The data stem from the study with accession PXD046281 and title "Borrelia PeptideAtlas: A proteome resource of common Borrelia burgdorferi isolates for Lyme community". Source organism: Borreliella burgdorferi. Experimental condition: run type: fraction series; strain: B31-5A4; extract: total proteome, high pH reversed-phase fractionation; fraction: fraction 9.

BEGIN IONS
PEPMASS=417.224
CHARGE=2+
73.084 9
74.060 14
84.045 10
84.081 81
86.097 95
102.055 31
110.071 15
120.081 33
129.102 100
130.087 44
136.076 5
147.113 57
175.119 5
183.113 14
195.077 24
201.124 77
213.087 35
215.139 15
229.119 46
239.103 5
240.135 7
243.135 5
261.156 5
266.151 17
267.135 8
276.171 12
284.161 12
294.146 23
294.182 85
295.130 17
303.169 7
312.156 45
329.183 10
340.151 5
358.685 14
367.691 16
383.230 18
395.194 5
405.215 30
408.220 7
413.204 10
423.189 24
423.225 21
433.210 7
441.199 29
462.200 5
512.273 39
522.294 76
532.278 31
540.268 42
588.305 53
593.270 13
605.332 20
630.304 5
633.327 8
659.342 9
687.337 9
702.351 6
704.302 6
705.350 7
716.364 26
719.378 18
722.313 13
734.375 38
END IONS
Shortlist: {"(-18.01)-EISVEFK": 0.99}
PTMs: cyclisation to pyroglutamate on the N-terminus
Calculated mass: 832.4331 Da
Bonds covered: 4 of 6
Identified fragments: y1 147.11; y2 294.18; y3 423.23; y4 522.29; b3 312.16; b5 540.27; b6 687.34; y1-H2O 129.10; y1-NH3 130.09; y2-H2O 276.17; y3-H2O 405.22; b3-H2O 294.15; a1 84.05; a3 284.16; a5 512.27; a6 659.34; parent-H2O++ 408.22; Imm-K-NH3 84.08; Imm-L/I 86.10; Imm-E 102.06; Imm-F 120.08